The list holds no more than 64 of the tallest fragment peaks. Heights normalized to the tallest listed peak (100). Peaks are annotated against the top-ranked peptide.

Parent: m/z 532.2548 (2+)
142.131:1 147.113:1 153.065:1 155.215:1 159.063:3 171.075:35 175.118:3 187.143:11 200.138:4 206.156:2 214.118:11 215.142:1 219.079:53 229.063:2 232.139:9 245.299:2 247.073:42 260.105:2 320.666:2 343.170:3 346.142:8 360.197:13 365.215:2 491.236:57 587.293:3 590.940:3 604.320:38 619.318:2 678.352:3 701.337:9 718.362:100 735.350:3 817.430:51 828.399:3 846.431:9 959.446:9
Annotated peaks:
175.118: y1+ +R
232.139: y2+ +G
360.197: y3+ +Q
491.236: y4+ +M
604.320: y5+ +I
718.362: y6+ +N
817.430: y7+ +V
247.073: b2+ +DM
346.142: b3+ +V
343.170: y3-NH3+
587.293: y5-NH3+
701.337: y6-NH3+
229.063: b2-H2O+
219.079: a2+
214.118: VN internal
260.105: MQ internal
Likeliest peptide: DMVNIMQGR
Match probability: 99%
Alternatives: nothing close
Modifications: none
Calculated mass: 1062.4950 Da
Bond coverage: 7 of 8
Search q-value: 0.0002
Observed mass: 1062.495 Da
Order not shown by the fragments: D1-M2

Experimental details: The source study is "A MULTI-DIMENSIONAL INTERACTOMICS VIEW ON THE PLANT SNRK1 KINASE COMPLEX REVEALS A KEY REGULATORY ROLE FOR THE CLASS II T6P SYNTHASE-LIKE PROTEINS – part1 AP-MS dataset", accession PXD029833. Sample origin: Arabidopsis thaliana. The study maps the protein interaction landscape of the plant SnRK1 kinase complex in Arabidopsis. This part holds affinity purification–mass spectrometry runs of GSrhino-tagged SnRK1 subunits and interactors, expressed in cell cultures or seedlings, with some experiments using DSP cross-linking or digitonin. Digestion of the proteins employed trypsin.